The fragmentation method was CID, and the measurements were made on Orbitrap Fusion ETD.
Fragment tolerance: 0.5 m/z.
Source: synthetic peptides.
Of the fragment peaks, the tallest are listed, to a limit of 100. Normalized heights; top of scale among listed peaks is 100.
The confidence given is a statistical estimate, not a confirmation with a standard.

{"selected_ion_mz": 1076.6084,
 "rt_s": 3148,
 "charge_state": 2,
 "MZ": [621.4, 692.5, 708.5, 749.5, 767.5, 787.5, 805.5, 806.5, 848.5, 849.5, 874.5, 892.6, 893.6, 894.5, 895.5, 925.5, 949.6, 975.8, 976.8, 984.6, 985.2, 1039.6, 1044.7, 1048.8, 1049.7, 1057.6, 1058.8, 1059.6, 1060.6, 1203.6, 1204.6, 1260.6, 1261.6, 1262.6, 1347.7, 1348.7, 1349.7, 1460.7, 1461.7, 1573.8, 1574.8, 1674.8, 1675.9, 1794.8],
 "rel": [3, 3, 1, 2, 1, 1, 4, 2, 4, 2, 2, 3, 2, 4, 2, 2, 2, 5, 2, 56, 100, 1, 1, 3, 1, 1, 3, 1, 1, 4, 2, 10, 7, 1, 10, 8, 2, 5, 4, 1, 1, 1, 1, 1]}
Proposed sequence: APPLVTLLSGEPEVQYVALR, probability 90%
Modified residues: none | Molecular formula: C99H162N24O29 | Calculated monoisotopic mass: 2151.1940 Da | Explained intensity: 29% | Precursor neutral mass: 2151.202 Da | Peptide ends: one end was not made by the enzyme
Fragment matches: y11 (1260.6); y12 (1347.7); y12 13C (1348.7); y11 13C (1261.6); y13 (1460.7); y7 (848.5); y10 (1203.6); b8 (805.5); y13 13C (1461.7); b9 (892.6); y5 (621.4); b7 (692.5); b8 13C (806.5); y6 (749.5); b9 13C (893.6); y10 13C (1204.6); b9-H2O (874.5); y7 13C (849.5); b10 (949.6); b8-H2O (787.5)